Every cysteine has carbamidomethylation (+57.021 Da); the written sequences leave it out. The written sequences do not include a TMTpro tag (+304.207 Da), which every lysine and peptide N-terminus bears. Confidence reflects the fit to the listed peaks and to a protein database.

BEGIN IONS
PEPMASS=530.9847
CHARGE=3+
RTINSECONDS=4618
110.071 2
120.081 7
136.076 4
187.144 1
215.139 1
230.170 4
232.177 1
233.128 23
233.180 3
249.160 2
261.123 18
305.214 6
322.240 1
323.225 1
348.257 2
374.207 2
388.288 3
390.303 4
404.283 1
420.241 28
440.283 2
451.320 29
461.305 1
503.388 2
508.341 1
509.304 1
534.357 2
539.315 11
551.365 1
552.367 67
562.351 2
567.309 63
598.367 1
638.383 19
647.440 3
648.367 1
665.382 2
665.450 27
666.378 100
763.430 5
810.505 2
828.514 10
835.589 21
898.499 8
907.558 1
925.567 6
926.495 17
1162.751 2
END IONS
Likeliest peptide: DFVPYITK
Certainty: almost certain
Also possible: none in contention
Chemical formula: C64[13C]14H121N11[15N]4O19; Precursor error: +0.5 ppm; Matched intensity: 89%; Cleavages seen: 7 of 7; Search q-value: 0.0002; Species: Rattus norvegicus; Order not shown by the fragments: none
Fragment matches: 451.320 = y1, 552.367 = y2, 665.450 = y3, 828.514 = y4, 925.567 = y5, 420.241 = b1, 567.309 = b2, 666.378 = b3, 763.430 = b4, 926.495 = b5, 534.357 = y2-H2O, 647.440 = y3-H2O, 810.505 = y4-H2O, 907.558 = y5-H2O, 648.367 = b3-H2O, 539.315 = a2, 638.383 = a3, 898.499 = a5, 187.144 = int(IT-CO), 215.139 = int(IT), 233.128 = int(PY-CO), 261.123 = int(PY), 374.207 = int(PYI), 120.081 = imm. F, 136.076 = imm. Y, 305.214 = intact tag

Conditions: The biological material was derived from Rattus norvegicus. Proteolysis: trypsin. Measured on Q Exactive HF.